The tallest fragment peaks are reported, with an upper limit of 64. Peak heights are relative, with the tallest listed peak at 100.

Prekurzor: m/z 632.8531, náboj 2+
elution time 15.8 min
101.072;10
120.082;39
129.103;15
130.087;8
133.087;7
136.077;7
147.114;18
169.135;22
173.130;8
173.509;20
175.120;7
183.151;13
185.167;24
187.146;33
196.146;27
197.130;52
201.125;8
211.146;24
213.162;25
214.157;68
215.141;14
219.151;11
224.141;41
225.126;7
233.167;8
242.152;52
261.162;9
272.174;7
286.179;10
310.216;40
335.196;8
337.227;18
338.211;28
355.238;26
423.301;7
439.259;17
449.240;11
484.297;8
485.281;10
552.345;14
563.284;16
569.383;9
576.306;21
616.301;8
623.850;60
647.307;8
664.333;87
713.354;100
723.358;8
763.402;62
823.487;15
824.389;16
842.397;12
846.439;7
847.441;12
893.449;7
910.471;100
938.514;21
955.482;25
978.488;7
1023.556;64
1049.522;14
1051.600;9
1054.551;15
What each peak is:
y8 910.471
y6 664.333
a2 214.157
y9 1023.556
y7 763.402
precursor-H2O^2+ 623.850
b2 242.152
b2-H2O 224.141
immonium F 120.082
b3-NH3 338.211
b3 355.238
y1 147.114
b3-H2O 337.227
y5 563.284
y1-H2O 129.103
y4 449.240
b4-NH3 485.281
a1 101.072
internal IF 261.162
b4-H2O 484.297
internal IF-CO 233.167
y1-NH3 130.087
y3 335.196
y6-NH3 647.307
internal VT 201.125
internal VT-CO 173.130
b2-NH3 225.126
y8-NH3 893.449
Best match: QLIFVTNNSTK - confident, 99%
Formula: C56H93N15O18
Mass error: +7.4 ppm
Explained intensity: 54%
Bonds covered: 8 of 10
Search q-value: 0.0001
Species: Saccharomyces cerevisiae
Precursor neutral mass: 1263.692 Da

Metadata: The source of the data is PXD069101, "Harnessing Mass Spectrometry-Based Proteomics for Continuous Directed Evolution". Sample origin: Saccharomyces cerevisiae. Conditions of this sample: method: nano C18 LC, Orbitrap Fusion DDA, label-free. enzyme=trypsin. Spectra were acquired by HCD fragmentation.